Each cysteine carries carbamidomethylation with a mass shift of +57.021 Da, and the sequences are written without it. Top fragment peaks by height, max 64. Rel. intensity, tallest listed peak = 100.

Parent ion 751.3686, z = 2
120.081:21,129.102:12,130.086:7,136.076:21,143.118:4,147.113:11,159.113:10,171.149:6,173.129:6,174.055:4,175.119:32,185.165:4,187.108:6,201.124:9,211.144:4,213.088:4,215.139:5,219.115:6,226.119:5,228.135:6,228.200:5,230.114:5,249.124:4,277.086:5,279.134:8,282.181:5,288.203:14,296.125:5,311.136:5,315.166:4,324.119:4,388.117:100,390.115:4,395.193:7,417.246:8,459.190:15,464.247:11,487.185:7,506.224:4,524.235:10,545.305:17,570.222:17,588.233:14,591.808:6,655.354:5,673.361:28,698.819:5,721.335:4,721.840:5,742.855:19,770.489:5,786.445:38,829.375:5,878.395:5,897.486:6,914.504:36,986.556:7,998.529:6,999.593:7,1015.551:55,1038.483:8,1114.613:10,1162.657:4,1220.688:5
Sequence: (pyro)-QEM(ox)VTQLQQELR 99%
Mods: cyclisation to pyroglutamate on the N-terminus and oxidation on M3; Elemental formula: C62H104N18O23S; Calculated mass: 1500.7242 Da; Intensity explained: 65%; Species: Homo sapiens; Neutral mass: 1500.723 Da; Order taken from the database: Q1-M3
Peak identities:
| m/z | ion |
|---|---|
| 173.129 | internal VT-CO |
| 175.119 | y1 |
| 201.124 | internal VT |
| 213.088 | a2 |
| 230.114 | internal TQ |
| 277.086 | internal EM(ox) |
| 288.203 | y2 |
| 324.119 | b3-CH4SO |
| 388.117 | b3 |
| 417.246 | y3 |
| 459.190 | a4 |
| 487.185 | b4 |
| 524.235 | b5-CH4SO |
| 545.305 | y4 |
| 570.222 | b5-H2O |
| 588.233 | b5 |
| 655.354 | y5-H2O |
| 673.361 | y5 |
| 742.855 | p-NH3++ |
| 786.445 | y6 |
| 829.375 | b7 |
| 897.486 | y7-NH3 |
| 914.504 | y7 |
| 998.529 | y8-NH3 |
| 1015.551 | y8 |
| 1114.613 | y9 |

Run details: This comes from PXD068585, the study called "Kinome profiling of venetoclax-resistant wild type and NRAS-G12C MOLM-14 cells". The biological material was derived from Homo sapiens. The study asks how acute myeloid leukemia cells become resistant to venetoclax and gilteritinib, with RAS pathway stimulation as the suspected cause. Kinome profiling by multiplexed kinase inhibitor bead enrichment compared MOLM-14 cells with wild type or G12C-mutant NRAS, either treatment-naive or venetoclax resistant. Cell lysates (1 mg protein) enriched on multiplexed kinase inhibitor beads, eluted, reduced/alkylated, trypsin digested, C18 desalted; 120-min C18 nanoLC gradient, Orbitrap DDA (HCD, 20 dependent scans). Sample details: strain: MOLM-14; material: cells; genotype: NRAS G12C; extract: multiplexed kinase inhibitor bead enrichment. Enzyme: trypsin. Fragmentation by HCD; spectra measured on Q Exactive HF.